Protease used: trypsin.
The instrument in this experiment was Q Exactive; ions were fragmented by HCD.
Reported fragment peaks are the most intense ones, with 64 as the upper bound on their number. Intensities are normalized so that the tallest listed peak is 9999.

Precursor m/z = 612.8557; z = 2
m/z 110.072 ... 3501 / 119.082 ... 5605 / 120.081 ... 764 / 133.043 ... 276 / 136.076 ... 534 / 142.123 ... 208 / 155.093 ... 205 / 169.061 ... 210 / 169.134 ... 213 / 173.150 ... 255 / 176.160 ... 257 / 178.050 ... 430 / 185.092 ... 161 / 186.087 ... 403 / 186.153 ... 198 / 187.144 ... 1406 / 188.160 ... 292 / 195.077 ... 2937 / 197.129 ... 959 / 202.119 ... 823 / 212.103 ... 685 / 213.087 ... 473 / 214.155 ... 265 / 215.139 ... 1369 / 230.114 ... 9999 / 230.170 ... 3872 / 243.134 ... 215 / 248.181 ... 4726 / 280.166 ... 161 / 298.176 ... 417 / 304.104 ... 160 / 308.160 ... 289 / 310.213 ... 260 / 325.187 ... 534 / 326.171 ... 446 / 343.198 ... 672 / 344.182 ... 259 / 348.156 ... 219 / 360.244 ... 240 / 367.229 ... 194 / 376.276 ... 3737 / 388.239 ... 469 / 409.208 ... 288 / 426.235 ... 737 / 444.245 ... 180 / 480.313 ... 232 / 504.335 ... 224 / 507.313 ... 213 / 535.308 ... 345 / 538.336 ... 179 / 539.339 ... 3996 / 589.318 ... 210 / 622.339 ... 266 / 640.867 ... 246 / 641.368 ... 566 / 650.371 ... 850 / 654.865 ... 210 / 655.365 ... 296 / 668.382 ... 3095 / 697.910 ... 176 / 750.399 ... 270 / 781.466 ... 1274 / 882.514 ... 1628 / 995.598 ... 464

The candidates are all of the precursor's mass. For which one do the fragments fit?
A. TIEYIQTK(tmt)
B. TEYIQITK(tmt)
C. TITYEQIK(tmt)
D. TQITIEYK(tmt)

Answer: D, TQITIEYK(tmt).

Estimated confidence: probable, 90%
Not ruled out: TQITLEYK(tmt) - outside chance, 5%
Fragment assignments under the best match: 376.28: y_1 | 539.34: y_2 | 668.38: y_3 | 781.47: y_4 | 882.51: y_5 | 995.60: y_6 | 230.11: b_2 | 343.20: b_3 | 444.25: b_4 | 650.37: y_3-H2O | 212.10: b_2-H2O | 213.09: b_2-NH3 | 325.19: b_3-H2O | 326.17: b_3-NH3 | 426.24: b_4-H2O | 202.12: a_2 | 187.14: int(IT-CO) | 197.13: int(IT-H2O) | 215.14: int(IT) | 243.13: int(IE) | 344.18: int(TIE) | 136.08: Y immonium | 230.17: tag ion